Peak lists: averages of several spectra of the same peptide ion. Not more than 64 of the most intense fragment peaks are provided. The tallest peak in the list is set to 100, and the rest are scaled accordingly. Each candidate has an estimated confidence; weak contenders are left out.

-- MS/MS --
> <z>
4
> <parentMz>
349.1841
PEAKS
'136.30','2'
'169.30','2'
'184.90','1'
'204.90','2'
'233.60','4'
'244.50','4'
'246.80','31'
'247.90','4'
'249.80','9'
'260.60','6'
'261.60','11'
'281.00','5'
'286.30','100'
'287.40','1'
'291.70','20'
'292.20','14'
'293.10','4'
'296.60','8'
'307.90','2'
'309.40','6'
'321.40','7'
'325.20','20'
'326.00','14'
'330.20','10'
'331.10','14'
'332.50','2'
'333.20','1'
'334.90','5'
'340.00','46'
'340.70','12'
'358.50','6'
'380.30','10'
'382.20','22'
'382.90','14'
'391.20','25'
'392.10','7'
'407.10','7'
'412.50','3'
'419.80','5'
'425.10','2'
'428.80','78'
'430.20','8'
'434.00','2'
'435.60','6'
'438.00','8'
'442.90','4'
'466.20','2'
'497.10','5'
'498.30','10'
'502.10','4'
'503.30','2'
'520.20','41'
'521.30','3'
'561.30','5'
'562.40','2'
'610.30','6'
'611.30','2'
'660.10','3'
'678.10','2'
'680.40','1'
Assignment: KYDIPVVMDSAR, fairly high, 95%
Mods: none | Formula: C61H100N16O19S | Theoretical neutral mass: 1392.7071 Da | Matched intensity: 33% | Organism: Escherichia coli | Stretches of unproven order: K1-Y2, P5-V6, V7-A11
Ion assignments:
ion	m/z
b2	292.20
y6²⁺	340.00
y7-H2O²⁺	380.30
b3	407.10
y8-H2O²⁺	428.80
y4-H2O	430.20
y8²⁺	438.00
b4	520.20
b4 isotope	521.30
b11²⁺	610.30

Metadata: The material is from Escherichia coli. Fragmentation method: CID. The fragment scans are low resolution (about ±0.5 m/z).